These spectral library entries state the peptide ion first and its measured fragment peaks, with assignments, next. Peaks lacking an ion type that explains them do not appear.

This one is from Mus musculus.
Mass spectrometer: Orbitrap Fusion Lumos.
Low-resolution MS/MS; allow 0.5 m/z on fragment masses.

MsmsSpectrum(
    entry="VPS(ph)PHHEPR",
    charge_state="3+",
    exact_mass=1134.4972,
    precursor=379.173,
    ms2={676.36: (10, "y5 M+1"), 675.42: (24, "y5"), 598.28: (15, "b5"), 539.33: (13, "y4 M+1"), 538.31: (58, "y4"), 421.38: (14, "y7-H3PO4²⁺"), 401.23: (14, "y3"), 386.98: (14, "y6²⁺"), 338.34: (17, "y5²⁺"), 272.22: (100, "y2"), 255.22: (16, "y2-NH3"), 197.15: (13, "b2"), 175.12: (34, "y1")}
)
Assignment confidence: 0.99

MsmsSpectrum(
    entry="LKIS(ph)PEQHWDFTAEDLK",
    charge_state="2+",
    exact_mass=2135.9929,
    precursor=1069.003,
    ms2={1124.57: (25, "y9"), 1101.57: (11, "b9-H3PO4"), 1020.49: (32, "precursor-H3PO4²⁺"), 939.43: (13, "b15²⁺ or y15-H2O²⁺"), 938.44: (13, "y8"), 915.51: (16, "b8-H3PO4"), 890.61: (14, "b15-H3PO4²⁺"), 823.48: (11, "y7"), 676.31: (12, "y6"), 650.33: (13, "b6-H3PO4"), 575.34: (21, "y5"), 504.24: (20, "y4 or b4-H2O"), 424.26: (20, "b4-H3PO4"), 375.25: (19, "y3"), 355.24: (20, "b3"), 337.17: (16, "b3-H2O"), 260.19: (66, "y2"), 242.20: (26, "b2"), 147.11: (30, "y1"), 129.13: (100, "y1-H2O")}
)
Assignment confidence: 0.99